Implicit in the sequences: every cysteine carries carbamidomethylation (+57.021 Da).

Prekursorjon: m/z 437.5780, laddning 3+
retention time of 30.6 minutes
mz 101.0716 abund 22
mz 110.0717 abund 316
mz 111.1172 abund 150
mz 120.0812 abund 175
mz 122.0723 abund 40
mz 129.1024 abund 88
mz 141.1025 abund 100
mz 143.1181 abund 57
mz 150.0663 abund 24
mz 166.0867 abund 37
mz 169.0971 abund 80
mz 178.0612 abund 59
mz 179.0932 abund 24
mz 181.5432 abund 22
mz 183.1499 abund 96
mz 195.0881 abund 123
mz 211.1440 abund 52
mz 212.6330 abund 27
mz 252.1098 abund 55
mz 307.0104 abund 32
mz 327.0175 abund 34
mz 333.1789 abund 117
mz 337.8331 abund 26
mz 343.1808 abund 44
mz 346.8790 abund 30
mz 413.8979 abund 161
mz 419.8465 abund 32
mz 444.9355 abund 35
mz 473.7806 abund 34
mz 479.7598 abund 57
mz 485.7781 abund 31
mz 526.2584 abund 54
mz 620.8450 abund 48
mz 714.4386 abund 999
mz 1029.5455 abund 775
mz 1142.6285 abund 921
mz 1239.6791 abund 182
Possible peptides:
* APLAEDVRGNLR (prob. 90%)
PTMs: none
Molecular formula: C55H95N19O18
Matched intensity: 66%
Source protein: Apolipoprotein A-IV (APOA4, P06727)
Organism: Homo sapiens
Precursor neutral mass: 1309.712 Da
Matched peaks: 714.44 y6, 1142.63 y10, 1029.55 y9, 1239.68 y11, 413.90 y11+++, 141.10 a2, 183.15 int. PL-CO, 169.10 b2, 479.76 y8++, 211.14 int. PL

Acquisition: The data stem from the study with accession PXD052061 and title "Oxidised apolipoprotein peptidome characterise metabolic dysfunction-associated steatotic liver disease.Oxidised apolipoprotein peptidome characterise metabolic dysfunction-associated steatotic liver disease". Sample from Homo sapiens. Conditions of this sample: material: serum. There was no protease digestion in this experiment. Spectrometer: Q Exactive.